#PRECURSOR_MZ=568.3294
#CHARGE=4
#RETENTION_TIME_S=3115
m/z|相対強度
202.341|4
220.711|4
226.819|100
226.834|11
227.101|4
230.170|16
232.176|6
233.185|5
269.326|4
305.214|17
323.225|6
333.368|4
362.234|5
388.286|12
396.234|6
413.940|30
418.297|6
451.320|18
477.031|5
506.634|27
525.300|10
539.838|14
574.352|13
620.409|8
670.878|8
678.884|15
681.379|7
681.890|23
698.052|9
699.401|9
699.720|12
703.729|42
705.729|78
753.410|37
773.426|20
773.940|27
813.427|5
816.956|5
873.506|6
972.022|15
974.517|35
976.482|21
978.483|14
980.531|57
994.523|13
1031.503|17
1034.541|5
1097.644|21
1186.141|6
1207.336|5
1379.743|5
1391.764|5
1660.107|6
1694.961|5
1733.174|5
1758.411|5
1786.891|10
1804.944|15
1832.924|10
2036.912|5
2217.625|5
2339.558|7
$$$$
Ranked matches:
* (tmtpro)-GYLDYDAK(tmtpro)K(tmtpro)ER	very high
Modified residues: a TMTpro tag on the N-terminus, a TMTpro tag on K8 and a TMTpro tag on K9
Formula: C84[13C]21H167N19[15N]6O29
Monoisotopic mass: 2269.2888 Da
Mass error: -0.1 ppm
Matched intensity: 18%
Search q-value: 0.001
Measured neutral mass: 2269.288 Da
Ions assigned: 620.41 = y5^2+, 413.94 = y5^3+, 506.63 = y7^3+, 816.96 = y8^2+, 873.51 = y9^2+, 362.23 = b1, 525.30 = b2, 753.41 = b4, 1031.50 = b6, 699.40 = b10^3+, 305.21 = intact tag

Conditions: enzyme=trypsin. These spectra were measured on Orbitrap Fusion Lumos.